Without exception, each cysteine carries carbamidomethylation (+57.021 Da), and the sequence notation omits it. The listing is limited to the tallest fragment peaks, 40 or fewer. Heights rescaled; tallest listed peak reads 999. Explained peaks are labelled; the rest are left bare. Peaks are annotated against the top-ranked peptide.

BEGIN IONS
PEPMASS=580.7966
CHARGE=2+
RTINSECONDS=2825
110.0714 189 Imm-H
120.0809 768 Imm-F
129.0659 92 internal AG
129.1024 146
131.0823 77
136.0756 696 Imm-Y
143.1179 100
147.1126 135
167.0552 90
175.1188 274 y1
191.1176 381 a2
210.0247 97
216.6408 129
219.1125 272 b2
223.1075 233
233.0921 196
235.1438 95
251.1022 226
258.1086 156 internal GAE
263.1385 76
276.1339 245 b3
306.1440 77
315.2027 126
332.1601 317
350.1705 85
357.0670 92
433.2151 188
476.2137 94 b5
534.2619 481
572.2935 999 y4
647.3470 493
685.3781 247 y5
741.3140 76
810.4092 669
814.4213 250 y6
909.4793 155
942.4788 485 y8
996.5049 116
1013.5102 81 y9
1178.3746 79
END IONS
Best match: FAGAEIPYHR
P(correct): 98%
Mods: none
Elemental formula: C54H77N15O14
Mass error: +1.0 ppm
Intensity explained: 53%
Bonds covered: 7 of 9
Organism: Phaffia rhodozyma
Order taken from the database: P7-H9

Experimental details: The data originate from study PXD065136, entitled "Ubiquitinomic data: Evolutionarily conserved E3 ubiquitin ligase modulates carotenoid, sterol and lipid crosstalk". The sample derives from Phaffia rhodozyma. Experimental condition: strain: CBS 6938; material: cells; time: 12 h culture; extract: K-ε-GG ubiquitin remnant peptide enrichment. The peptides come from proteins digested with trypsin. Fragment spectra were generated by HCD and measured on Q Exactive HF-X.